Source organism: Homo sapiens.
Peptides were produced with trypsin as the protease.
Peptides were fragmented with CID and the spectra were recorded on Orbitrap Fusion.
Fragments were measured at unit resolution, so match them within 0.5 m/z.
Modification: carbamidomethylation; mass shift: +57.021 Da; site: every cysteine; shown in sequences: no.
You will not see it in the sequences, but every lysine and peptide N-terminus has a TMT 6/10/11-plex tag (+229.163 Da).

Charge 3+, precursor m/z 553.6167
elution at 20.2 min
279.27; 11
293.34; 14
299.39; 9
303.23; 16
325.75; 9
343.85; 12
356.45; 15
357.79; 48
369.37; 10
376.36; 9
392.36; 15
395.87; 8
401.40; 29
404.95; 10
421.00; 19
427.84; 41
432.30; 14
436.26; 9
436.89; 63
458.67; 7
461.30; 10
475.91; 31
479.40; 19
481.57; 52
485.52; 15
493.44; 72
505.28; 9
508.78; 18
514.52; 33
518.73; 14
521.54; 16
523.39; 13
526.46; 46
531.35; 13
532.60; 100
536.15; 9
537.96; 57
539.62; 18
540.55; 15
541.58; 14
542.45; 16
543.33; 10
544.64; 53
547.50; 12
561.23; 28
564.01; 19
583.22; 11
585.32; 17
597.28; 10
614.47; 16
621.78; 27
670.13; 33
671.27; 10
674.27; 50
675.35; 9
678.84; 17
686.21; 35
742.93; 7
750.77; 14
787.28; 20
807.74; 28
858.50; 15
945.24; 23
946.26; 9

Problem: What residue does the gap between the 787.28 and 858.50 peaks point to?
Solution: The gap amounts to 71.22; the matching residue is alanine (A) at residue mass 71.04.

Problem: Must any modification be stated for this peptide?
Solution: Yes; oxidation on M2.

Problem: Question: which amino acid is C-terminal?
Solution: Arginine, i.e. R.

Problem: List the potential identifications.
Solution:
  AM[+15.9949]HESALLEEQR (prob. 0.99)

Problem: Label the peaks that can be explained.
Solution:
* 293.34 = b3++
* 303.23 = y2
* 357.79 = b4++
* 427.84 = b6-H2O++
* 432.30 = y3
* 436.89 = b6++
* 493.44 = b7++
* 537.96 = y9++
* 561.23 = y4
* 585.32 = b3
* 614.47 = b9++
* 674.27 = y5
* 675.35 = y5 iso1
* 678.84 = b10++
* 742.93 = b11++
* 787.28 = y6
* 858.50 = y7

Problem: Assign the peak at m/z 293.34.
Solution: Ion b3++ is the peak at m/z 293.34: the first 3 residues (AMH), charge 2+.

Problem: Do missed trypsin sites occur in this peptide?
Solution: No site was missed.